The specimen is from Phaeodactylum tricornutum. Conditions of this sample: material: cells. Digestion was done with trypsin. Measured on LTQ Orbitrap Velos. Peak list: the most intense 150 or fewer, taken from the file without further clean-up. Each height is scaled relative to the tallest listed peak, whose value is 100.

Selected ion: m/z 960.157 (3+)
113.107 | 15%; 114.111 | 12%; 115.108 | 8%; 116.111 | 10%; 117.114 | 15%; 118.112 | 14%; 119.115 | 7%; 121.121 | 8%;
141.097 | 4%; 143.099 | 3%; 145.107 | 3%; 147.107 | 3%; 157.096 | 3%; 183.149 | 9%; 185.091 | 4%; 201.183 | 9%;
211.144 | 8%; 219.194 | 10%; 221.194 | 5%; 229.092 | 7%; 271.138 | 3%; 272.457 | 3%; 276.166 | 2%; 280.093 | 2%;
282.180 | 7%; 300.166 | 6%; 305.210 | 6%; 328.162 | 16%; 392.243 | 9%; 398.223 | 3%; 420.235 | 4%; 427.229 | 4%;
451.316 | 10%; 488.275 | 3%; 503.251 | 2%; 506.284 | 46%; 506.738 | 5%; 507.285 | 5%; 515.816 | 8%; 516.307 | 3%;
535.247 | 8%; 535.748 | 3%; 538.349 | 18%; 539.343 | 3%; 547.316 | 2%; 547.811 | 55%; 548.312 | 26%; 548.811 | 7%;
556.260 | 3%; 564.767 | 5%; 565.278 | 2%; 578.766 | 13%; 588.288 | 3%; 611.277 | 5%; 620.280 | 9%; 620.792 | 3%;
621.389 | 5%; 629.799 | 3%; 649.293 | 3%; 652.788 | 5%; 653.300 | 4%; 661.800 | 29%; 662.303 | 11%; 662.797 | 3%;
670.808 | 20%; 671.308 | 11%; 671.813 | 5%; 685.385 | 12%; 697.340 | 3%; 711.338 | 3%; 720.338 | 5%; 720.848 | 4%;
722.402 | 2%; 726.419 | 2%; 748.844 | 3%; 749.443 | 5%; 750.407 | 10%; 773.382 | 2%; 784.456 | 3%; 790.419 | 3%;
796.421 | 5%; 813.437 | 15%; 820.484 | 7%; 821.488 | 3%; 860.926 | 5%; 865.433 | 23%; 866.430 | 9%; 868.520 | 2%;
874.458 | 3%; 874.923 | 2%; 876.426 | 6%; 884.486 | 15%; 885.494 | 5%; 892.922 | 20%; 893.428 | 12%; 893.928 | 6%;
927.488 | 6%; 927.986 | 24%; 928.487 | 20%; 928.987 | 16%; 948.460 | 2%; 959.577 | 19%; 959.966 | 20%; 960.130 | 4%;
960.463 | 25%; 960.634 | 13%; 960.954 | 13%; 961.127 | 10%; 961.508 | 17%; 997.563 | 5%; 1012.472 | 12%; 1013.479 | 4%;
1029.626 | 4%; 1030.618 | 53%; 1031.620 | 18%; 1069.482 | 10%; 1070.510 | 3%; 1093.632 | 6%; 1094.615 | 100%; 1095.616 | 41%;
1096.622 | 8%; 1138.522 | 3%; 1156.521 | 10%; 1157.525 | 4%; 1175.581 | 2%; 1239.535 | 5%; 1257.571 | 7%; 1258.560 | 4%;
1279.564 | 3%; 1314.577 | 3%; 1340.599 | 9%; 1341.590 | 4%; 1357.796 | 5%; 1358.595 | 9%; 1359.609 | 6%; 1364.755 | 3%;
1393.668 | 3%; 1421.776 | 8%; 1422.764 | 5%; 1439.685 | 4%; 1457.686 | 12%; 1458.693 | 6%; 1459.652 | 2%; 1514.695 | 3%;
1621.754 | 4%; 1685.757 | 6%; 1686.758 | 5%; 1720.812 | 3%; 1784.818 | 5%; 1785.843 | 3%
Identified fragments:
reporter ion: 113.107
reporter ion: 114.111
reporter ion: 115.108
reporter ion: 116.111
reporter ion: 117.114
reporter ion: 118.112
reporter ion: 119.115
reporter ion: 121.121
internal VG: 157.096
internal PL-CO: 183.149
internal PL: 211.144
internal GGN: 229.092
internal GNV: 271.138
internal PLA: 282.180
cleaved tag: 305.210
internal VGGN: 328.162
b1+: 392.243
y4-H2O++: 398.223
y1+: 451.316
b2-H2O+: 488.275
b2+: 506.284
b2+ isotope: 507.285
y7-CH4SO++: 515.816
y2+: 538.349
y7++: 547.811
y7++ isotope: 548.312
y7++ 2nd isotope: 548.811
y3-CH4SO+: 621.389
y3+: 685.385
y4-CH4SO+: 749.443
b4+: 750.407
y4-NH3+: 796.421
y4+: 813.437
y5-CH4SO+: 820.484
y5-CH4SO+ isotope: 821.488
b5+: 865.433
b5+ isotope: 866.430
y5+: 884.486
y5+ isotope: 885.494
y6+: 997.563
b6+: 1012.472
b6+ isotope: 1013.479
y7-CH4SO+: 1030.618
y7-CH4SO+ isotope: 1031.620
b7+: 1069.482
y7+: 1094.615
y7+ isotope: 1095.616
y7+ 2nd isotope: 1096.622
b8-H2O+: 1138.522
b8+: 1156.521
b8+ isotope: 1157.525
b9+: 1257.571
b10-H2O+: 1340.599
y10+: 1364.755
y11+: 1421.776
b11-H2O+: 1439.685
b11+: 1457.686
b11+ isotope: 1458.693
b12+: 1514.695
b14+: 1685.757
b14+ isotope: 1686.758
b15+: 1784.818
Candidates:
1) [+304.2054]-SNPFDM[+15.9949]GSTTVGGNVPLAQM[+15.9949]SK[+304.2054] [99%]
Formula: C108[13C]14H200N32[15N]2O41S2
Intensity explained: 58%
Bonds covered: 18 of 21
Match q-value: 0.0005
Measured neutral mass: 2877.449 Da